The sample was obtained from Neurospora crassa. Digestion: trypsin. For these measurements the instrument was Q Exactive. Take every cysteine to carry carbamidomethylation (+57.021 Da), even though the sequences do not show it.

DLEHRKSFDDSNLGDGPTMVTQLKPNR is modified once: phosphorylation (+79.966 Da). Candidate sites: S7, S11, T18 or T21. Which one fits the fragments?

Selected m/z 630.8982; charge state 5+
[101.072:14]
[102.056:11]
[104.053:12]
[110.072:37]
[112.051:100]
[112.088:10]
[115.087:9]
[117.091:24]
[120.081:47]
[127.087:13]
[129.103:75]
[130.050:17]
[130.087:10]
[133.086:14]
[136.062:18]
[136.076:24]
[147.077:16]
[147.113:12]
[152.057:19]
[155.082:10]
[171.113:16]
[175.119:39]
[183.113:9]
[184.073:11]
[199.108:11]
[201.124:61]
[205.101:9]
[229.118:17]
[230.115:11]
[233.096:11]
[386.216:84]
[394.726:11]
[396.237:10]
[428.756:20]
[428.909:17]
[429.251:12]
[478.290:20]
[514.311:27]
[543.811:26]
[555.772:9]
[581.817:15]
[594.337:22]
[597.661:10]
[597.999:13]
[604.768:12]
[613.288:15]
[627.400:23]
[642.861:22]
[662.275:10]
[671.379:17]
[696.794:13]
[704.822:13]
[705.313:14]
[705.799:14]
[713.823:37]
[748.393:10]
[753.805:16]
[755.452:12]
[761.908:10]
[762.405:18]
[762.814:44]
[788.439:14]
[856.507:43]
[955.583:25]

b9++ at 604.768 and b10++ at 662.275 can be explained by S7 but not by S11. Placement on S7 fits y10++ at 594.337, y11++ at 642.861 and b12++ at 762.814; placement on T18 does not. Judged by y9++ at 543.811, b12++ at 762.814 and y7+ at 856.507, the fit is to S7 and not to T21. Result: site S7, DLEHRKS[Phospho]FDDSNLGDGPTMVTQLKPNR.

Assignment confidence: 0.99
Peak annotations: immonium Q at 101.07 | immonium E at 102.06 | immonium M at 104.05 | immonium H at 110.07 | immonium R-NH3 at 112.09 | immonium F at 120.08 | int(GP-CO) at 127.09 | int(GP) at 155.08 | int(LG) at 171.11 | y1+ at 175.12 | int(PT) at 199.11 | a2+ at 201.12 | int(TM-CO) at 205.10 | b2+ at 229.12 | int(TQ) at 230.12 | int(TM) at 233.10 | y3+ at 386.22 | y7++ at 428.76 | y11+++ at 428.91 | y8++ at 478.29 | y4+ at 514.31 | y9++ at 543.81 | b9-H3PO4++ at 555.77 | y10++ at 594.34 | b9++ at 604.77 | b10-H3PO4++ at 613.29 | y5+ at 627.40 | y11++ at 642.86 | b10++ at 662.28 | y12++ at 671.38 | b11-H2O++ at 696.79 | b11++ at 705.80 | b12-H3PO4++ at 713.82 | y14-H2O++ at 748.39 | b12-H2O++ at 753.81 | y6+ at 755.45 | b6-NH3+ at 762.41 | b12++ at 762.81 | y7+ at 856.51 | y8+ at 955.58